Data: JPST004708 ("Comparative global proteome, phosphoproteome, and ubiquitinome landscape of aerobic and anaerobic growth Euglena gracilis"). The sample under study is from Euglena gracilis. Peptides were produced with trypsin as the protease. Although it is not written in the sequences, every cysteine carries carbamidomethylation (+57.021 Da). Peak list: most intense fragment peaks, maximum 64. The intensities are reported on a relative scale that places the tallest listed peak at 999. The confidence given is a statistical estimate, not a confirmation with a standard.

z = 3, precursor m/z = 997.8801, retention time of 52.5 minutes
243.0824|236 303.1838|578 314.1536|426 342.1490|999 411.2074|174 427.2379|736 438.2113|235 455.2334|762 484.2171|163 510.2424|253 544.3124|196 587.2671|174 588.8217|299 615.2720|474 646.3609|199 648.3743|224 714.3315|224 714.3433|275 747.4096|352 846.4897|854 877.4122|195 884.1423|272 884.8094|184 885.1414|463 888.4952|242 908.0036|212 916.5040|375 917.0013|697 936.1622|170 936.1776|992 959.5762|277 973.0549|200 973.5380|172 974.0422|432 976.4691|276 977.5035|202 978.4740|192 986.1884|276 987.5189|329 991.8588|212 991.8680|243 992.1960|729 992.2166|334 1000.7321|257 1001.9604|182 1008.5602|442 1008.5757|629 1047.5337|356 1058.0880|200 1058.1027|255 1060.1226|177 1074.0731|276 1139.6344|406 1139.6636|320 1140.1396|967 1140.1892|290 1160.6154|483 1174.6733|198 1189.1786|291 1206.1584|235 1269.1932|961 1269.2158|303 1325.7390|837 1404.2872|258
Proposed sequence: GQGVICVYVAIGQKASSVSQIVTTLEKR
Match probability: 0.90
Molecular formula: C130H223N37O41S; Theoretical neutral mass: 2990.6223 Da; Backbone bonds with an ion: 15 of 27; Protein match: ATP synthase subunit alpha, chloroplastic (atpA, P30392)
Ions assigned: y26^3+ = 936.1776 | y21^2+ isotope = 1140.1396 | y23^2+ = 1269.1932 | y7 = 846.4897 | y24^2+ = 1325.7390 | precursor-17^3+ = 992.1960 | y17^2+ isotope = 917.0013 | y19^2+ = 1008.5757 | b11 = 1160.6154 | b6 = 615.2720 | y21^2+ = 1139.6344 | y17^2+ = 916.5040 | b10 = 1047.5337 | y6 = 747.4096 | precursor-18^3+ isotope = 992.2166 | y22^2+ = 1189.1786 | y8 = 959.5762 | b9 = 976.4691 | b7 = 714.3433 | y20^2+ = 1058.1027 | precursor-18^3+ = 991.8680 | y17-17^2+ = 908.0036 | y18^2+ = 973.0549 | y5 = 646.3609 | y10 = 1174.6733 | y9^2+ = 544.3124 | b8 = 877.4122